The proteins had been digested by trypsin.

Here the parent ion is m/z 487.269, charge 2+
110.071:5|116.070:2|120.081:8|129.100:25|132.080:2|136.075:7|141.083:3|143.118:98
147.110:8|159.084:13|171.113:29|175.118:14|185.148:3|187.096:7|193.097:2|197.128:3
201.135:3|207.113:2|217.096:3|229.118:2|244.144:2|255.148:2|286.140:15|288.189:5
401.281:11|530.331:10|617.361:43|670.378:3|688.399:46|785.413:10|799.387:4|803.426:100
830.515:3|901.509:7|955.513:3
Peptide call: GLDASELLR, 0.99
Calculated monoisotopic mass: 972.5240 Da | Intensity explained: 73% | Bonds covered: 5 of 8 | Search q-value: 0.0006 | Precursor neutral mass: 972.523 Da | Specificity: one end was not made by the enzyme | Residues whose order the peaks leave open: G1-L2, E6-L8
Annotated peaks:
110.071:5 "?"|116.070:2 "?"|120.081:8 "?"|129.100:25 "?"|132.080:2 "?"|136.075:7 "?"|141.083:3 "?"|143.118:98 "a2"
147.110:8 "?"|159.084:13 "?"|171.113:29 "b2"|175.118:14 "y1"|185.148:3 "?"|187.096:7 "?"|193.097:2 "?"|197.128:3 "?"
201.135:3 "?"|207.113:2 "?"|217.096:3 "?"|229.118:2 "internal LD"|244.144:2 "?"|255.148:2 "?"|286.140:15 "b3"|288.189:5 "?"
401.281:11 "?"|530.331:10 "y4"|617.361:43 "y5"|670.378:3 "?"|688.399:46 "y6"|785.413:10 "y7-H2O"|799.387:4 "?"|803.426:100 "y7"
830.515:3 "?"|901.509:7 "?"|955.513:3 "?"